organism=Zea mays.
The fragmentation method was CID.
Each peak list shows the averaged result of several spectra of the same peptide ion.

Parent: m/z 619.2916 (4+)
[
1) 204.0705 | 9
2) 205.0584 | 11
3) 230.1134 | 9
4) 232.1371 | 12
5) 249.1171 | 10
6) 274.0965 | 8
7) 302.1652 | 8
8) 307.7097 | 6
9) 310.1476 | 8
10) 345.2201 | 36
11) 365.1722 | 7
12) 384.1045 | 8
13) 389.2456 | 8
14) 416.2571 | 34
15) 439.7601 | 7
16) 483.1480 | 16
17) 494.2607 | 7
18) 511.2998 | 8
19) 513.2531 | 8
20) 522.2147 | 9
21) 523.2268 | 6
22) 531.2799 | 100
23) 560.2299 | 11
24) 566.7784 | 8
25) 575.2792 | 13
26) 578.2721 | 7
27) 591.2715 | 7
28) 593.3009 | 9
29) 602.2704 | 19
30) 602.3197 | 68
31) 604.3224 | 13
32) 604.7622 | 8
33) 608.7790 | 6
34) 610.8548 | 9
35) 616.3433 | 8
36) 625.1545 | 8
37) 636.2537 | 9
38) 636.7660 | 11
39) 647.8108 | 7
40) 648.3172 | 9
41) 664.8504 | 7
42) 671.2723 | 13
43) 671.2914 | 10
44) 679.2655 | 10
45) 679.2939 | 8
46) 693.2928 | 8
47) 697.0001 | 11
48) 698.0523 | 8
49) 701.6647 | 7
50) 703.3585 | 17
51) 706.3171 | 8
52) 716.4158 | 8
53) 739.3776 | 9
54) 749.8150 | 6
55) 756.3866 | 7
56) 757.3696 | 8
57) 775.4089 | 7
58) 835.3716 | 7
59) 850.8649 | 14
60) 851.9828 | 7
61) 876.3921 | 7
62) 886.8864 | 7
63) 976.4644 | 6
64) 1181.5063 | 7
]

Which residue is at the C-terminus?
Arginine, R.

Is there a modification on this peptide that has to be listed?
Yes, this peptide carries oxidation on M2.

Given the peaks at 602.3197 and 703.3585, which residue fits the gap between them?
The observed gap, 101.0388, agrees with the residue mass of threonine (T), 101.0477.

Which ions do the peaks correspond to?
mz,ion
205.0584,b2+
232.1371,y2+
274.0965,internal-SDA
310.1476,internal-THA
345.2201,y3+
416.2571,y4+
483.1480,b4+
531.2799,y5+
593.3009,y12-NH3++
602.3197,y6+
693.2928,b11++
703.3585,y7+
756.3866,y15++
757.3696,y20+++
850.8649,b14++
976.4644,y10+

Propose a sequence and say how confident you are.
GM(ox)YDFFWTHALISDATADAIGR
Match confidence: high, 98%

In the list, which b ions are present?
b2, b4, b11 and b14.